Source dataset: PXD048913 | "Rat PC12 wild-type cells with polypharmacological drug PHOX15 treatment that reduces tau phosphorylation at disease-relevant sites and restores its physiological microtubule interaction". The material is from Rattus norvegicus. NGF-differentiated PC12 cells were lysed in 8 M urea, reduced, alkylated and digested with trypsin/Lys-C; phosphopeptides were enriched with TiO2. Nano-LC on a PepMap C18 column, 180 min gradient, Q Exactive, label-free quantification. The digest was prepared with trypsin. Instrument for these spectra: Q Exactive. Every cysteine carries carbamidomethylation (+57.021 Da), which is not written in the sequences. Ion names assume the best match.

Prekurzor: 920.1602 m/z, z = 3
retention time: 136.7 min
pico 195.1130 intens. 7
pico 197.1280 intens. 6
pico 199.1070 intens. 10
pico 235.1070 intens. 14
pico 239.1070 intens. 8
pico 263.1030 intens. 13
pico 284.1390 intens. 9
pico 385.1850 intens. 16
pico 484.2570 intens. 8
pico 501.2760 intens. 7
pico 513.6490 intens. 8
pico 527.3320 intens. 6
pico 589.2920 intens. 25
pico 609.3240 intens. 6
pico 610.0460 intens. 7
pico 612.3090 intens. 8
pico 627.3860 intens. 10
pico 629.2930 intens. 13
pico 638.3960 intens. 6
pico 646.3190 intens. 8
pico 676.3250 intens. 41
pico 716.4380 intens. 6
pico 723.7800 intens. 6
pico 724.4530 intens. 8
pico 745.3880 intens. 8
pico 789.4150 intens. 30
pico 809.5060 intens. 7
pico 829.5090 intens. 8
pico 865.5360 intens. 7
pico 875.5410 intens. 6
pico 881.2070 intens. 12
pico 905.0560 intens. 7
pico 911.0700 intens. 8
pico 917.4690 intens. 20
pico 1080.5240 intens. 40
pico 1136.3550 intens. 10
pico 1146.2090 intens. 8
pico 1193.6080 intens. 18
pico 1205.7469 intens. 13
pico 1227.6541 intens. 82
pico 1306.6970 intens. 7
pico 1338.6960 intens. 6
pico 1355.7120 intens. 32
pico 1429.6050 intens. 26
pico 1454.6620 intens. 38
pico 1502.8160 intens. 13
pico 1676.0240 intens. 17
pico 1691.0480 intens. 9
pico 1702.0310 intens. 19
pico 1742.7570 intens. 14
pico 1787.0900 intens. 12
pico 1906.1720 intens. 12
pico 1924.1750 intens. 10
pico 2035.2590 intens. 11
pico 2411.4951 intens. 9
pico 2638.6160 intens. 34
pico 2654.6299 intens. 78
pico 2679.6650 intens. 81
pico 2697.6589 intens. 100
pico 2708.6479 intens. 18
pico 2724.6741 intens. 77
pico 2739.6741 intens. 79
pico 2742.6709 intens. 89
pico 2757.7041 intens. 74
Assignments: 589.29 y5+, 676.33 y6+, 789.42 y7+, 917.47 y8+, 1080.52 y9+, 1193.61 y10+, 1306.70 y11+, 1502.82 y13+, 646.32 b6+, 745.39 b7+, 629.29 b6-NH3+
First choice: ANFAELVLVDPSPVLIYQISPSETR, 0.90
Mods: none
Monoisotopic mass: 2757.4589 Da
Error: -0.0 ppm
Explained intensity: 16%
Bond coverage: 10 of 24
From protein: Squalene monooxygenase (Sqle, P52020)
Position in protein: 318-342
Precursor neutral mass: 2757.459 Da
Residues the ladder does not order: A1-L6, L8-S12, P13-V14, P21-R25
Probably mixed in: TPWVQPLLMDLSPWR, charge 2, m/z 919.99; its peaks: 199.11 b2+, 385.19 b3+, 484.26 b4+, 612.31 b5+, 1227.65 y10+, 1355.71 y11+